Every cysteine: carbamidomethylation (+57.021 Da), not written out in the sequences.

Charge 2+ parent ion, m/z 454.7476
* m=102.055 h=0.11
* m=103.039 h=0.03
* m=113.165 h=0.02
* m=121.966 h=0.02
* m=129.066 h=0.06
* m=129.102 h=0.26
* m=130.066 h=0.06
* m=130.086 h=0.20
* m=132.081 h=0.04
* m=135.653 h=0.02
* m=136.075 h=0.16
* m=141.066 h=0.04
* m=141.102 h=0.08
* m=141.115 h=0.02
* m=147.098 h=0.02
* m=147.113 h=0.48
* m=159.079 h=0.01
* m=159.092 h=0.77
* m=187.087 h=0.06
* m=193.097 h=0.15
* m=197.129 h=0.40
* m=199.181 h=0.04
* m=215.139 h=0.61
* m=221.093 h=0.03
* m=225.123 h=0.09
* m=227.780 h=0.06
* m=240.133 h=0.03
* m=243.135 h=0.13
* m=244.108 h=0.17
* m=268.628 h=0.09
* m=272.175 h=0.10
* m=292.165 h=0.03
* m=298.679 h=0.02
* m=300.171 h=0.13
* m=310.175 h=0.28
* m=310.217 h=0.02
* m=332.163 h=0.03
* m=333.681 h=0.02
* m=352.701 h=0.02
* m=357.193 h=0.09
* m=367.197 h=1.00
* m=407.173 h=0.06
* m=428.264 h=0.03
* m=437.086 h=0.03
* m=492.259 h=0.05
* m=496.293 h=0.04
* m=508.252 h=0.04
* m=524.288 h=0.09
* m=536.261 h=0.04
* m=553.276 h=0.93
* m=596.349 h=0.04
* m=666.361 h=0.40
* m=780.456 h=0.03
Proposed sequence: ELLWGYK
Chance of being right: 0.99
Not ruled out: -
PTMs: none | Chemical formula: C45H65N9O11 | Calculated monoisotopic mass: 907.4804 Da | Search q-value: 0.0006
Identified fragments:
| m/z | ion |
|---|---|
| 102.055 | a1 |
| 129.102 | y1-H2O |
| 130.086 | y1-NH3 |
| 136.075 | Imm-Y |
| 147.113 | y1 |
| 159.092 | Imm-W |
| 193.097 | internal GY-CO |
| 215.139 | a2 |
| 221.093 | internal GY |
| 225.123 | b2-H2O |
| 243.135 | b2 |
| 244.108 | internal WG |
| 268.628 | y4-NH3 2+ |
| 272.175 | internal LW-CO |
| 292.165 | y2-H2O |
| 300.171 | internal LW |
| 310.175 | y2 |
| 333.681 | y5 2+ |
| 357.193 | internal LWG |
| 367.197 | y3 |
| 407.173 | internal WGY |
| 524.288 | b4-H2O |
| 553.276 | y4 |
| 666.361 | y5 |

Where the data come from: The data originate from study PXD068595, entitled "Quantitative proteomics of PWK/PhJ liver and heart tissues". The material is from Mus musculus. Experimental condition: strain: PWK/PhJ; material: heart. Enzyme used for proteolysis: trypsin. MS2 spectra: HCD, acquired on Orbitrap Exploris 480.